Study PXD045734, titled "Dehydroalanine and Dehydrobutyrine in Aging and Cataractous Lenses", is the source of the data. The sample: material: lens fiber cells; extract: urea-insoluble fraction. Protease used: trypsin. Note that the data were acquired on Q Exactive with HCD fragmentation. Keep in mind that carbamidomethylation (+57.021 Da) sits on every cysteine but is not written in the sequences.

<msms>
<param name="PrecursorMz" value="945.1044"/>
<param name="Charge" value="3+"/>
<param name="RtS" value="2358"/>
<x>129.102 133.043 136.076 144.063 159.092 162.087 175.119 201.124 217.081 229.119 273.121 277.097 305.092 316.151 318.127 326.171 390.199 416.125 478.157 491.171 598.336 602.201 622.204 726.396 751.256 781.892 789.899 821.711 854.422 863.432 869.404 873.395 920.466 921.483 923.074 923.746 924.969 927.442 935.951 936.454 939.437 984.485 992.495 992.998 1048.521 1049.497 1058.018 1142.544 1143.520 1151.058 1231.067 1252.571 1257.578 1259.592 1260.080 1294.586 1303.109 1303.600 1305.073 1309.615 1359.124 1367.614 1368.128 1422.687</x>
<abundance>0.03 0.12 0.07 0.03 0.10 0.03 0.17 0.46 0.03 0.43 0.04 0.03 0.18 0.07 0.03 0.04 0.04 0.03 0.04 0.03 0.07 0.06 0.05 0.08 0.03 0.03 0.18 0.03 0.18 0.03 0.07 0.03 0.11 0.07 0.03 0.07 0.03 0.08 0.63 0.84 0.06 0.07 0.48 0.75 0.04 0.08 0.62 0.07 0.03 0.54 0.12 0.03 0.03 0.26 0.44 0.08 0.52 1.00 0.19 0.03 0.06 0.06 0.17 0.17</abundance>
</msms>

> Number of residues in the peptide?
22 amino acid residues.

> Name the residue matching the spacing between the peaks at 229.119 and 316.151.
Measured gap 87.032 versus residue mass 87.032: a match to serine (S).

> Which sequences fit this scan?
VESGCWMIYERPNYQGHQYFLR
Probability correct: 99%

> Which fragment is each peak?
{"y1": 175.119, "y4": 598.336, "y5": 726.396, "y7": 920.466, "y8": 1048.521, "y11": 1422.687, "y12++": 789.899, "y13++": 854.422, "y14++": 935.951, "y15++": 992.495, "y16++": 1058.018, "y17++": 1151.058, "y18++": 1231.067, "y19++": 1259.592, "y20++": 1303.109, "y21++": 1367.614, "b2": 229.119, "b3": 316.151, "y14-NH3++": 927.442, "y16-NH3++": 1049.497, "y17-NH3++": 1142.544, "y20-NH3++": 1294.586, "y21-NH3++": 1359.124, "a2": 201.124, "precursor-NH3+++": 939.437, "int. ES": 217.081, "int. SGC": 305.092, "int. WM": 318.127, "int. CWM": 478.157, "int. SGCW": 491.171, "immonium C(cam)": 133.043, "immonium Y": 136.076, "immonium W": 159.092, "y14++ isotope": 936.454, "y15++ isotope": 992.998, "y20++ isotope": 1303.600}